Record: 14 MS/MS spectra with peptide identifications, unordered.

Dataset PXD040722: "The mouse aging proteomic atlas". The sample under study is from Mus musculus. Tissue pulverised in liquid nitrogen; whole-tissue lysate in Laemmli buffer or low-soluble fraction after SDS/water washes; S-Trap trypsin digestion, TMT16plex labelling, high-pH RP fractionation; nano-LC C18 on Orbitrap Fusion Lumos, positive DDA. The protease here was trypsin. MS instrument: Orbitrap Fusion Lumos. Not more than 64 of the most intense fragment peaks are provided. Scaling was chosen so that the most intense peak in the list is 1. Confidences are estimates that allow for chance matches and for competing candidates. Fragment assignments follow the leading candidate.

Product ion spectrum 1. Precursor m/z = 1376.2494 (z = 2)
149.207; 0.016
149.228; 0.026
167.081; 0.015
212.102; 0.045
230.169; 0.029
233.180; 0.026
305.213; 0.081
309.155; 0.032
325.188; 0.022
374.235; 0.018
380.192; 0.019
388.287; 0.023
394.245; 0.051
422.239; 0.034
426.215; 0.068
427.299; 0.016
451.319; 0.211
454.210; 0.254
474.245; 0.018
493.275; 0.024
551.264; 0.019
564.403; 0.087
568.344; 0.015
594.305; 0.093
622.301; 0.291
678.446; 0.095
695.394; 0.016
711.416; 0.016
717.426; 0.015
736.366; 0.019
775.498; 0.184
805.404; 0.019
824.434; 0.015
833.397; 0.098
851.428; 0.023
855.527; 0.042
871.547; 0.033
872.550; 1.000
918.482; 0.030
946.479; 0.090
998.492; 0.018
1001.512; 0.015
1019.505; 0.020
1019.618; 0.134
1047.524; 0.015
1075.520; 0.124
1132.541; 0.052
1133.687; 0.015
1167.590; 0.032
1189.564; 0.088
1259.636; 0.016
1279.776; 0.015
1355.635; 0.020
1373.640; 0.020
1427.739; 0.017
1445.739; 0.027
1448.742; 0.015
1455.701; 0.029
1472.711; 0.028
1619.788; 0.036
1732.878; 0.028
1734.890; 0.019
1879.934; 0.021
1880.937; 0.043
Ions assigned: 451.319 y1 +K[+304.2071], 564.403 y2 +I, 678.446 y3 +N, 775.498 y4 +P, 872.550 y5 +P, 1019.618 y6 +F, 1279.776 y8 +FI, 454.210 b1 +[+304.2071]-C[+45.9877], 551.264 b2 +P, 622.301 b3 +A, 833.397 b5 +PN, 946.479 b6 +L, 1075.520 b7 +E, 1132.541 b8 +G, 1189.564 b9 +G, 1373.640 b11 +PS, 1472.711 b12 +V, 1619.788 b13 +F, 1732.878 b14 +I, 1879.934 b15 +F, 855.527 y5-NH3, 1355.635 b11-H2O, 1455.701 b12-NH3, 426.215 a1, 594.305 a3, 805.404 a5, 918.482 a6, 1047.524 a7, 212.102 int. PN, 309.155 int. PPN, 325.188 int. PNL, 380.192 int. PAPN, 422.239 int. PPNI, 493.275 int. PAPNL, 305.213 intact tag, 1880.937 b15 isotope
Candidate: [+304.2071]-C[+45.9877]PAPNLEGGPSVFIFPPNIK[+304.2071]
Confidence: fairly confident

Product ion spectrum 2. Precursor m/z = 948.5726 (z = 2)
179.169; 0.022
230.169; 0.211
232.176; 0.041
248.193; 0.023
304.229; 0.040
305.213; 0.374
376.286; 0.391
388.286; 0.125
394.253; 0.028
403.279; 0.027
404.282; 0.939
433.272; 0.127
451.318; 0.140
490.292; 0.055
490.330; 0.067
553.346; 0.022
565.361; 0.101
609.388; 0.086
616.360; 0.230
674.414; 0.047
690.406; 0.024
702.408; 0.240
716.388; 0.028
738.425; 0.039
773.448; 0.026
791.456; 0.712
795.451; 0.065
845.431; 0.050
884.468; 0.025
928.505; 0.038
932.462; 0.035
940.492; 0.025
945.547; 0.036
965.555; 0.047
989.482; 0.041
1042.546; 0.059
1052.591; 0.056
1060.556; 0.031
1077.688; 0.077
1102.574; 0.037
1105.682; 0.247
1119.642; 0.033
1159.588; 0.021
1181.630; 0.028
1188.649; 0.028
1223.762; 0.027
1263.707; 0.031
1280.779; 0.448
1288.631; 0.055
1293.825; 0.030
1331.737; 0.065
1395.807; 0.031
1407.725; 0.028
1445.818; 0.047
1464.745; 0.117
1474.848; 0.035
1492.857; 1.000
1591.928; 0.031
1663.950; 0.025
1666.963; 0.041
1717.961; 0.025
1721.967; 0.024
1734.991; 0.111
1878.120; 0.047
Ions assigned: 451.318 y1 +K[TMTpro], 565.361 y2 +N, 791.456 y4 +PE, 1223.762 y5 +K[TMTpro], 1280.779 y6 +G, 1395.807 y7 +D, 1492.857 y8 +P, 404.282 b1 +[TMTpro]-V, 616.360 b3 +PD, 1105.682 b5 +GK[TMTpro], 553.346 b5^2, 1445.818 b8 +PEN, 773.448 y4-H2O, 1474.848 y8-H2O, 738.425 y8-NH3^2, 376.286 a1, 1077.688 a5, 490.330 int. GK[TMTpro], 702.408 int. PDGK[TMTpro], 928.505 int. PDGK[TMTpro]PE, 305.213 intact tag
Candidate: [TMTpro]-VPDGK[TMTpro]PENK[TMTpro]
Confidence: confident
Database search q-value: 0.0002

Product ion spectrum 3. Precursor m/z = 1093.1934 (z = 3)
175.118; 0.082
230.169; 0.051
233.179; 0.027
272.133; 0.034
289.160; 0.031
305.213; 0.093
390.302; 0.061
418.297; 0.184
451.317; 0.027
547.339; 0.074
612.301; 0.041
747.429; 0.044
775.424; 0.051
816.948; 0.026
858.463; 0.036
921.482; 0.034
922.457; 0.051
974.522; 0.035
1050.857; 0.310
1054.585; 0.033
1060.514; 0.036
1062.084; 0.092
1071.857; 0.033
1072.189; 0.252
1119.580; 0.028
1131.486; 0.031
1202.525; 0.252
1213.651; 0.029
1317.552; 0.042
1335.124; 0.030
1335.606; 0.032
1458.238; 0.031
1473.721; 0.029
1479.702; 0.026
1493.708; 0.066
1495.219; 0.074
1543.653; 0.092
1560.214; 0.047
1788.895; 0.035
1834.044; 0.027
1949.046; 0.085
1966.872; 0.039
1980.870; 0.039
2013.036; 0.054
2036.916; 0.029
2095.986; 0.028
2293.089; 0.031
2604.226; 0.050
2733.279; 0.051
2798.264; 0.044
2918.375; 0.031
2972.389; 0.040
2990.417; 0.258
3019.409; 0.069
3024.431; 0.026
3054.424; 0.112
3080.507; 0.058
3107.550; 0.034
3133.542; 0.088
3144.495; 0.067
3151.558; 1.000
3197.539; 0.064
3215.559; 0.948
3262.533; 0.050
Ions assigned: 175.118 y1 +R, 289.160 y2 +N, 1131.486 y10, 1202.525 y11 +A, 1317.552 y12 +D, 1543.653 y14 +PE, 2095.986 y19, 418.297 b1 +[+304.2071]-L, 547.339 b2 +E, 775.424 b4 +NN, 922.457 b5 +M[+15.9949], 272.133 y2-NH3, 858.463 b5-CH4SO, 2972.389 b24-NH3, 390.302 a1, 747.429 a4, 1071.857 parent-CH4SO^3, 305.213 intact tag
Candidate: [+304.2071]-LENNM[+15.9949]LM[+15.9949]LPSVRPEDAGTYVC[+45.9877]TATNR
Confidence: fairly confident

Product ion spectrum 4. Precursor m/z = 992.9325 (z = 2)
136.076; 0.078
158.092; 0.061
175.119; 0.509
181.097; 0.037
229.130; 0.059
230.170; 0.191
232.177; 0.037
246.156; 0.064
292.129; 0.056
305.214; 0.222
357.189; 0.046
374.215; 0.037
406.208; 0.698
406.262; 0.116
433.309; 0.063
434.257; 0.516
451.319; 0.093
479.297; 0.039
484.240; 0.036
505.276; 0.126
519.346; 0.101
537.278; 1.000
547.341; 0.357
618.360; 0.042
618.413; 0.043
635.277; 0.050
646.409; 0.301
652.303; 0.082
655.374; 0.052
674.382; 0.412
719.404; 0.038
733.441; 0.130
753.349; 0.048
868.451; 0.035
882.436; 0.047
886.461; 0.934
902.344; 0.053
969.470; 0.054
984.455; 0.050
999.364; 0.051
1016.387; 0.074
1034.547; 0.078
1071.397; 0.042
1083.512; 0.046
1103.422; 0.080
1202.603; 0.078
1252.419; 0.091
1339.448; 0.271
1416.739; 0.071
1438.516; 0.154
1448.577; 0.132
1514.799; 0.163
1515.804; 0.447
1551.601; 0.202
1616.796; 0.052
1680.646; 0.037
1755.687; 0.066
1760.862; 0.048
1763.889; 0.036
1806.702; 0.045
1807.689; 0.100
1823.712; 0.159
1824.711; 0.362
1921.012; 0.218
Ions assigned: 175.119 y1 +R, 246.156 y2 +A, 374.215 y3 +Q, 537.278 y4 +Y, 652.303 y5 +D, 753.349 y6 +T, 902.344 y7 +C[+45.9877], 1016.387 y8 +N, 1103.422 y9 +S, 1252.419 y10 +C[+45.9877], 1339.448 y11 +S, 1438.516 y12 +V, 1551.601 y13 +L, 434.257 b1 +[+304.2071]-E, 547.341 b2 +L, 646.409 b3 +V, 733.441 b4 +S, 882.436 b5 +C[+45.9877], 969.470 b6 +S, 1083.512 b7 +N, 1448.577 b10 +C[+45.9877]TD, 158.092 y1-NH3, 229.130 y2-NH3, 357.189 y3-NH3, 635.277 y5-NH3, 999.364 y8-NH3, 406.262 a1, 519.346 a2, 618.413 a3, 292.129 int. YQ, 136.076 immonium Y, 305.214 intact tag
Candidate: [+304.2071]-ELVSC[+45.9877]SNC[+45.9877]TDYQAR
Confidence: fairly confident

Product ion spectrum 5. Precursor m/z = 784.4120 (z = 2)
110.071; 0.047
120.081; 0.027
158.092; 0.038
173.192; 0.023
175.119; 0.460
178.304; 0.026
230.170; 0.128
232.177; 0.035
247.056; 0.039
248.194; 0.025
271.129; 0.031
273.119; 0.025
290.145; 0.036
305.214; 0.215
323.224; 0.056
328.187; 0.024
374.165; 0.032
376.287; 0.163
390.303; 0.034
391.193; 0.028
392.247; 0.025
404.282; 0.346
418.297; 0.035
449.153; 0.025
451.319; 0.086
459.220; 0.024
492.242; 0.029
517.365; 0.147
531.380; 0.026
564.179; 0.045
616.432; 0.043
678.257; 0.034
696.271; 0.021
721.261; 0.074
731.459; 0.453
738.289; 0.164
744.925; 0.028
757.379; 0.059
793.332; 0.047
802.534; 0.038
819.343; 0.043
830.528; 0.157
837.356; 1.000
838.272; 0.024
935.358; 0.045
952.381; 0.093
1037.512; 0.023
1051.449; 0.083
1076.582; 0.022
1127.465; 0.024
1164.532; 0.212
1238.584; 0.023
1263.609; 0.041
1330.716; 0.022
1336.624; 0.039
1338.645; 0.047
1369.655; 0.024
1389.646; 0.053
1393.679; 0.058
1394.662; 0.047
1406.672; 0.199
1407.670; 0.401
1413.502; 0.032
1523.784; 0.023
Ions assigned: 175.119 y1 +R, 290.145 y2 +D, 391.193 y3 +T, 492.242 y4 +T, 738.289 y6 +PC[+45.9877], 837.356 y7 +V, 952.381 y8 +D, 1051.449 y9 +V, 1164.532 y10 +L, 404.282 b1 +[+304.2071]-V, 517.365 b2 +L, 616.432 b3 +V, 731.459 b4 +D, 830.528 b5 +V, 1076.582 b7 +PC[+45.9877], 1393.679 b10 +TTD, 158.092 y1-NH3, 273.119 y2-NH3, 374.165 y3-NH3, 721.261 y6-NH3, 819.343 y7-H2O, 935.358 y8-NH3, 376.287 a1, 802.534 a5, 247.056 int. PC[+45.9877], 328.187 int. LVD, 449.153 int. PC[+45.9877]TT, 564.179 int. PC[+45.9877]TTD, 305.214 intact tag
Candidate: [+304.2071]-VLVDVPC[+45.9877]TTDR
Confidence: fairly confident

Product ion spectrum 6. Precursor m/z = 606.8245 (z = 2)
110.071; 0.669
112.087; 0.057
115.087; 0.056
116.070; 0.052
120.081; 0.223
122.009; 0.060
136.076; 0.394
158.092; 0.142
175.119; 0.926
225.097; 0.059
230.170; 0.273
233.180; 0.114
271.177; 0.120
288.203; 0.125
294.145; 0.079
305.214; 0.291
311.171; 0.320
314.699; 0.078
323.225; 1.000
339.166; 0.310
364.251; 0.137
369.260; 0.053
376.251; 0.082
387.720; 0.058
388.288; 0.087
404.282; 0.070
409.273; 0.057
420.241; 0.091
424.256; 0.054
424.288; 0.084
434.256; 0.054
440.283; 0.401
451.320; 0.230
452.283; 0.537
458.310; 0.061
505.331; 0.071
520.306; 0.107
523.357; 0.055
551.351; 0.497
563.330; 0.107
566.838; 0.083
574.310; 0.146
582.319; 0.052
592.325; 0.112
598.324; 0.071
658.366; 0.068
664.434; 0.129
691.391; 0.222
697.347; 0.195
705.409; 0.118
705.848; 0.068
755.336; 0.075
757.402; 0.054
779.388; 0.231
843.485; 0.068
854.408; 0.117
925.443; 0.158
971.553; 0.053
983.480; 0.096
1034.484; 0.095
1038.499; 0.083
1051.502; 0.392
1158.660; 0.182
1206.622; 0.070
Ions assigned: 175.119 y1 +R, 288.203 y2 +L, 779.388 y7, 434.256 b1 +[+304.2071]-E, 592.325 b3 +AS, 705.409 b4 +L, 854.408 b5 +C[+45.9877], 925.443 b6 +A, 158.092 y1-NH3, 271.177 y2-NH3, 574.310 b3-H2O, 112.087 immonium R-NH3, 305.214 intact tag
Candidate: [+304.2071]-EASLC[+45.9877]ALR
Confidence: fairly confident

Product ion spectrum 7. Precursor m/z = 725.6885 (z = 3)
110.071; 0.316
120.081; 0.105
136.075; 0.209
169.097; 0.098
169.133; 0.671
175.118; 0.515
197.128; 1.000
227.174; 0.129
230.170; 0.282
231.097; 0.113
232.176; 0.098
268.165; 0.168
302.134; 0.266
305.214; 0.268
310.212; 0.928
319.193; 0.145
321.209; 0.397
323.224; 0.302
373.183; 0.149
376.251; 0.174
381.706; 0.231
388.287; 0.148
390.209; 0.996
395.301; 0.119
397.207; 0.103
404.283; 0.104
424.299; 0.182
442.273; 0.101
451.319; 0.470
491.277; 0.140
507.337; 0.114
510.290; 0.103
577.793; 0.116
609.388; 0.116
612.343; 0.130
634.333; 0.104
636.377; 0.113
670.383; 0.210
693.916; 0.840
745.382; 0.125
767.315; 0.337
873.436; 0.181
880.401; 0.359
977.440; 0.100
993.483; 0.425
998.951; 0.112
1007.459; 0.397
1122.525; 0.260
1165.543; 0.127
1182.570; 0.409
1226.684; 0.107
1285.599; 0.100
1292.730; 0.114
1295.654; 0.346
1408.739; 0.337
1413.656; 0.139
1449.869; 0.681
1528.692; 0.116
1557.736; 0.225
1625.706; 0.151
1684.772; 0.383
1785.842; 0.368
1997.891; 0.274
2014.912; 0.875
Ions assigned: 175.118 y1 +R, 390.209 y3 +NT, 767.315 y6 +C[+45.9877]LD, 880.401 y7 +L, 993.483 y8 +L, 1122.525 y9 +E, 1285.599 y10 +Y, 1413.656 y11 +Q, 1684.772 y13 +RD, 376.251 b1 +[+304.2071]-A, 491.277 b2 +D, 381.706 b4^2 +RD, 1182.570 b7 +QYE, 1295.654 b8 +L, 1408.739 b9 +L, 1557.736 b10 +C[+45.9877], 1785.842 b12 +LD, 373.183 y3-NH3, 745.382 b4-NH3, 873.436 b5-NH3, 1165.543 b7-NH3, 136.075 immonium Y, 305.214 intact tag
Candidate: [+304.2071]-ADRDQYELLC[+45.9877]LDNTR
Confidence: fairly confident

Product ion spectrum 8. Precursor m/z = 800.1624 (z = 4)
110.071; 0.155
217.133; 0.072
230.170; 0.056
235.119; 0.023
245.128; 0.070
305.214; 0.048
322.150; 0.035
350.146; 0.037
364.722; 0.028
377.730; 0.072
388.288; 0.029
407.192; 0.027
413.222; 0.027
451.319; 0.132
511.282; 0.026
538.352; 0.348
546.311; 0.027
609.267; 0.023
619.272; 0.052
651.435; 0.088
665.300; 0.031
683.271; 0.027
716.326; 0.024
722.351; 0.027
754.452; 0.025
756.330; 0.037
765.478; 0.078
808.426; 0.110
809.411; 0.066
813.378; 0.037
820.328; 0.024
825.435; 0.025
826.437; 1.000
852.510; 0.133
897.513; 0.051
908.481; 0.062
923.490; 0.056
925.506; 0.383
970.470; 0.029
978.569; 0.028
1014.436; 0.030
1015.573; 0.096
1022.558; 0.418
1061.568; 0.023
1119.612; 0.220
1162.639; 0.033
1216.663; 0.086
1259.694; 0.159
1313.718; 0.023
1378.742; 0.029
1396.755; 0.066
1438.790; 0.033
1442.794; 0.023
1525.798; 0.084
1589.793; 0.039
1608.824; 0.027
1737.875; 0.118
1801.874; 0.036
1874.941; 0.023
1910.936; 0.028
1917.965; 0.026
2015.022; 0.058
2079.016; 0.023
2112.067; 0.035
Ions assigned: 451.319 y1 +K[TMTpro], 538.352 y2 +S, 651.435 y3 +I, 765.478 y4 +N, 852.510 y5 +S, 1015.573 y6 +Y, 1162.639 y7 +F, 1259.694 y8 +P, 1396.755 y9 +H, 1608.824 y11 +PD, 1737.875 y12 +E, 2079.016 y15 +PPM[Oxidation], 826.437 b4, 925.506 b5 +V, 1022.558 b6 +P, 1119.612 b7 +P, 1216.663 b8 +P, 1313.718 b9 +P, 1589.793 b11 +M[Oxidation]E, 1801.874 b13 +PD, 1378.742 y9-H2O, 1917.965 y14-CH4SO, 2015.022 y15-CH4SO, 2112.067 y16-CH4SO, 808.426 b4-H2O, 809.411 b4-NH3, 908.481 b5-NH3, 1525.798 b11-CH4SO, 1874.941 b14-CH4SO, 897.513 a5, 217.133 int. PF-CO, 235.119 int. HP, 245.128 int. PF, 350.146 int. PDH, 609.267 int. PFYSN, 665.300 int. PPPPM[Oxidation]E, 683.271 int. PPM[Oxidation]EPD, 722.351 int. PFYSNI, 110.071 immonium H, 305.214 intact tag
Candidate: [TMTpro]-RSYDVPPPPM[Oxidation]EPDHPFYSNISK[TMTpro]
Confidence: confident
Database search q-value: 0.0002

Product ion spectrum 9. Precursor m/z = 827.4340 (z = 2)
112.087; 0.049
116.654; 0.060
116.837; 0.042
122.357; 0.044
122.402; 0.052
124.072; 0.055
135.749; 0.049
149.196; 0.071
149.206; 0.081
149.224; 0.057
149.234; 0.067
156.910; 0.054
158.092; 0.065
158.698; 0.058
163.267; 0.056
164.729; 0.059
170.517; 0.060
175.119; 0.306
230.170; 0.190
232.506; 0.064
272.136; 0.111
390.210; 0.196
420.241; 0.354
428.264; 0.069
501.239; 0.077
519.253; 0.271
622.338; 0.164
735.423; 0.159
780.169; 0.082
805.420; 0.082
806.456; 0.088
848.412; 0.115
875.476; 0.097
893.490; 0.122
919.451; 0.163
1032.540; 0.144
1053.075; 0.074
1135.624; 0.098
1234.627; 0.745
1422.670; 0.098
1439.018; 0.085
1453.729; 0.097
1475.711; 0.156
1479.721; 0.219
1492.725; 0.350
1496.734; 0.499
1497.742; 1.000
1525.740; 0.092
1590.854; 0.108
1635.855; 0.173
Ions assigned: 175.119 y1 +R, 390.210 y3 +TN, 519.253 y4 +E, 848.412 y7 +SLE, 919.451 y8 +A, 1032.540 y9 +I, 1234.627 y11 +TT, 420.241 b1 +[TMTpro]-D, 622.338 b3 +TT, 735.423 b4 +I, 806.456 b5 +A, 893.490 b6 +S, 1135.624 b8 +LE, 158.092 y1-NH3, 272.136 y2-NH3, 501.239 y4-H2O, 875.476 b6-H2O, 112.087 immonium R-NH3
Candidate: [TMTpro]-DTTIASLEETNR
Confidence: confident
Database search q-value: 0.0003

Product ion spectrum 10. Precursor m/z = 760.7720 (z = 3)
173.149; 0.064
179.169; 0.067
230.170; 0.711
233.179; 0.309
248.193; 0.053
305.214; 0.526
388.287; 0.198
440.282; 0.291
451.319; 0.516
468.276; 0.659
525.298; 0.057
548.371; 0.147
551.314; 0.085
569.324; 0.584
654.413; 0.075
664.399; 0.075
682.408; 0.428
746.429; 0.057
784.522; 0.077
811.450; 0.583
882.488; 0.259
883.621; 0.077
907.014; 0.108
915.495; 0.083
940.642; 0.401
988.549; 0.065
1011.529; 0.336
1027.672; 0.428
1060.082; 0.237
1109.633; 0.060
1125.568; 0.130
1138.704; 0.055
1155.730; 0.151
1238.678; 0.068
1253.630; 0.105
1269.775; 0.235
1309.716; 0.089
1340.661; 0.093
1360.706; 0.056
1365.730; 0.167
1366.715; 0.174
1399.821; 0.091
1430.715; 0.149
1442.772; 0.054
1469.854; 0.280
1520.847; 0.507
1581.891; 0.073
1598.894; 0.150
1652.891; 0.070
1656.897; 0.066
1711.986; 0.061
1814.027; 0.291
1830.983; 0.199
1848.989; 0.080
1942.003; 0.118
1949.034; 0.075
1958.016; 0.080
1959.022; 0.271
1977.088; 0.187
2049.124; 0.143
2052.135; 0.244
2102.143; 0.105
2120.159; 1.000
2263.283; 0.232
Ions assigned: 451.319 y1 +K[TMTpro], 883.621 y2 +K[TMTpro], 940.642 y3 +G, 1027.672 y4 +S, 1155.730 y5 +Q, 1269.775 y6 +N, 1469.854 y8 +AE, 1598.894 y9 +E, 1711.986 y10 +I, 907.014 y11^2 +T, 468.276 b1 +[TMTpro]-Y, 569.324 b2 +T, 682.408 b3 +I, 811.450 b4 +E, 882.488 b5 +A, 1011.529 b6 +E, 1125.568 b7 +N, 1253.630 b8 +Q, 1340.661 b9 +S, 915.495 b11^2 +GK[TMTpro], 1138.704 y5-NH3, 551.314 b2-H2O, 664.399 b3-H2O, 440.282 a1, 654.413 a3, 305.214 intact tag
Candidate: [TMTpro]-YTIEAENQSGK[TMTpro]K[TMTpro]
Confidence: confident
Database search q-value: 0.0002

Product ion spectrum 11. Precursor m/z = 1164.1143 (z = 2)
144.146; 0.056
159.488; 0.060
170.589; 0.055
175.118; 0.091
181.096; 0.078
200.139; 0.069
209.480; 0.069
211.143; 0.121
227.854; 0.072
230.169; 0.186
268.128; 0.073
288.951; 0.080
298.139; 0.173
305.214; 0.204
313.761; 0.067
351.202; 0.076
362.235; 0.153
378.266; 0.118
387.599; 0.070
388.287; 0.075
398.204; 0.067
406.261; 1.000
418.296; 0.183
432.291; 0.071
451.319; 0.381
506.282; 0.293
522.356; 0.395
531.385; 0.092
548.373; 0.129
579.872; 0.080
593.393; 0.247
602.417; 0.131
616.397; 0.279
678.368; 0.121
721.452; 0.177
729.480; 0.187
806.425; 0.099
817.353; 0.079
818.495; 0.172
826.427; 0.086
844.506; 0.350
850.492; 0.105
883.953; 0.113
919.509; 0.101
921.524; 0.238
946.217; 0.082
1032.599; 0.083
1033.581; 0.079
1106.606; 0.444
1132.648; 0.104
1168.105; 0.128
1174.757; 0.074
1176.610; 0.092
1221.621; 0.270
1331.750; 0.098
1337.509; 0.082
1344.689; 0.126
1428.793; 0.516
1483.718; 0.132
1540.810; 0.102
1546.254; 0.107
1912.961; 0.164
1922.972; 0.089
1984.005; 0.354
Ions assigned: 451.319 y1 +K[+304.2071], 522.356 y2 +A, 593.393 y3 +A, 721.452 y4 +Q, 850.492 y5 +E, 921.524 y6 +A, 1483.718 y11, 406.261 b1 +[+304.2071]-T, 616.397 b3 +PL, 729.480 b4 +I, 844.506 b5 +D, 1221.621 b8 +LC[+45.9877]D, 378.266 a1, 211.143 int. PL, 305.214 intact tag
Candidate: [+304.2071]-TPLIDLC[+45.9877]DGQAEQAAK[+304.2071]
Confidence: fairly confident

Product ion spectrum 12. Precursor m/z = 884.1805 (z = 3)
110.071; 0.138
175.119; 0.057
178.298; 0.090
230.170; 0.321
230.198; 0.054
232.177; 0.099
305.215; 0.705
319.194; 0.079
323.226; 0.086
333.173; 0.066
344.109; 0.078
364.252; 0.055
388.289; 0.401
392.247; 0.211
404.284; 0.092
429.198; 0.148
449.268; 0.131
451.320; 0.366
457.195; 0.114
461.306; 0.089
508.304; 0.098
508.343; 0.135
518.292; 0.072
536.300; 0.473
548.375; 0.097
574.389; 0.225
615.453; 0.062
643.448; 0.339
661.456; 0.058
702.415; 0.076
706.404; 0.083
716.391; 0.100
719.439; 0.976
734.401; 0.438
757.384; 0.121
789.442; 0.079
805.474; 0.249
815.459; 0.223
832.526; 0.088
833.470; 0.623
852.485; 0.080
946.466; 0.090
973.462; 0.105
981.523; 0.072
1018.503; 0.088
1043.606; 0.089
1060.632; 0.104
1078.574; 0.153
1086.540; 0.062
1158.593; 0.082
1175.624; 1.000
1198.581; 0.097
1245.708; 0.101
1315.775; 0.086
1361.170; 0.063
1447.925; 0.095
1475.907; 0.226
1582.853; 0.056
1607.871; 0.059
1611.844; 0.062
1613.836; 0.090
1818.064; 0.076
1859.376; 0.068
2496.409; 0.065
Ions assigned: 451.320 y1 +K[+304.2071], 508.343 y2 +G, 719.439 y4 +PN, 832.526 y5 +I, 981.523 y6 +C[+45.9877], 1078.574 y7 +P, 1175.624 y8 +P, 1818.064 y11 +PIK[+304.2071], 392.247 b1 +[+304.2071]-S, 449.268 b2 +G, 536.300 b3 +S, 734.401 b5 +PT, 833.470 b6 +V, 1043.606 b8 +PI, 1475.907 b9 +K[+304.2071], 702.415 y4-NH3, 1158.593 y8-NH3, 518.292 b3-H2O, 716.391 b5-H2O, 815.459 b6-H2O, 364.252 a1, 508.304 a3, 706.404 a5, 805.474 a6, 344.109 int. PPC[+45.9877], 457.195 int. PPC[+45.9877]I, 643.448 int. PIK[+304.2071], 305.215 intact tag
Candidate: [+304.2071]-SGSPTVPIK[+304.2071]PPC[+45.9877]IPNGK[+304.2071]
Confidence: fairly confident

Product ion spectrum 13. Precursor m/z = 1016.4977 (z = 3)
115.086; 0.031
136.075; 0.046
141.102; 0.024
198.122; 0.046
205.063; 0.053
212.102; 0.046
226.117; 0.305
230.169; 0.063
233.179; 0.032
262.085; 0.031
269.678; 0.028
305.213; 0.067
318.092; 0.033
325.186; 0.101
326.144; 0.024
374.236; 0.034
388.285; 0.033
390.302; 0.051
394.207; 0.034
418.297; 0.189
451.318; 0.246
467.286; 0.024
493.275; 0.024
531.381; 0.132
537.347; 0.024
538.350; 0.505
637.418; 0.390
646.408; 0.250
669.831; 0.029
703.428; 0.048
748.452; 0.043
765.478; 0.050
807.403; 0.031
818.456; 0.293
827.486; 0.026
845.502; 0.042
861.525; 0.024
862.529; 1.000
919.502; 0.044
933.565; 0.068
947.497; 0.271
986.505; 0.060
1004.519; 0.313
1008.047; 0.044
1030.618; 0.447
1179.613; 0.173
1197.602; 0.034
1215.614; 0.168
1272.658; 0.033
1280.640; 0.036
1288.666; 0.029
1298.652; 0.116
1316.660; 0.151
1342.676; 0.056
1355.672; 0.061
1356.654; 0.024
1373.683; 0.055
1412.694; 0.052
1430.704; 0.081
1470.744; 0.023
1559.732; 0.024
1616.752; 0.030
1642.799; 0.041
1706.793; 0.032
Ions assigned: 451.318 y1 +K[+304.2071], 538.350 y2 +S, 269.678 y2^2, 637.418 y3 +V, 765.478 y4 +Q, 862.529 y5 +P, 933.565 y6 +A, 467.286 y6^2, 1030.618 y7 +P, 1179.613 y8 +C[+45.9877], 1342.676 y9 +Y, 1470.744 y11 +GA, 418.297 b1 +[+304.2071]-L, 531.381 b2 +L, 646.408 b3 +D, 703.428 b4 +G, 818.456 b5 +D, 947.497 b6 +E, 1004.519 b7 +G, 1215.614 b9 +PN, 1316.660 b10 +T, 1373.683 b11 +G, 1430.704 b12 +G, 748.452 y4-NH3, 374.236 y4-H2O^2, 845.502 y5-NH3, 986.505 b7-H2O, 1197.602 b9-H2O, 1298.652 b10-H2O, 1355.672 b11-H2O, 1356.654 b11-NH3, 1412.694 b12-H2O, 1559.732 b13-H2O, 1616.752 b14-H2O, 390.302 a1, 919.502 a6, 1288.666 a10, 198.122 int. PQ-CO, 205.063 int. GM[+15.9949], 212.102 int. PN, 226.117 int. PQ, 262.085 int. GGM[+15.9949], 318.092 int. C[+45.9877]PA, 325.186 int. PQV, 394.207 int. PAPQ, 493.275 int. PAPQV, 136.075 immonium Y, 305.213 intact tag
Candidate: [+304.2071]-LLDGDEGPNTGGM[+15.9949]GAYC[+45.9877]PAPQVSK[+304.2071]
Confidence: fairly confident

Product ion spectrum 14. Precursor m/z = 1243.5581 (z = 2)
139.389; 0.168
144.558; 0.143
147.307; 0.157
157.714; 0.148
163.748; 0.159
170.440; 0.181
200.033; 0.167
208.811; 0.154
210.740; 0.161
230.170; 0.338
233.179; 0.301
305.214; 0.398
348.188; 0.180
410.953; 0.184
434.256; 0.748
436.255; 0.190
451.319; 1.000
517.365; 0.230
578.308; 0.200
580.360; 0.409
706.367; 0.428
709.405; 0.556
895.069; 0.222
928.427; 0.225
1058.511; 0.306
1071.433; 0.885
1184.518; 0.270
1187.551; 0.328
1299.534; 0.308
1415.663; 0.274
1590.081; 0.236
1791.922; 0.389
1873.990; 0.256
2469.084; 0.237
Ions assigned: 451.319 y1 +K[+304.2071], 580.360 y2 +E, 709.405 y3 +E, 1058.511 y6 +C[+45.9877]SL, 1187.551 y7 +E, 1415.663 y9 +ID, 434.256 b1 +[+304.2071]-E, 578.308 b3 +SG, 706.367 b4 +Q, 1071.433 b7 +C[+45.9877]TD, 1184.518 b8 +I, 1299.534 b9 +D, 305.214 intact tag
Candidate: [+304.2071]-ESGQC[+45.9877]TDIDEC[+45.9877]SLEEK[+304.2071]
Confidence: fairly confident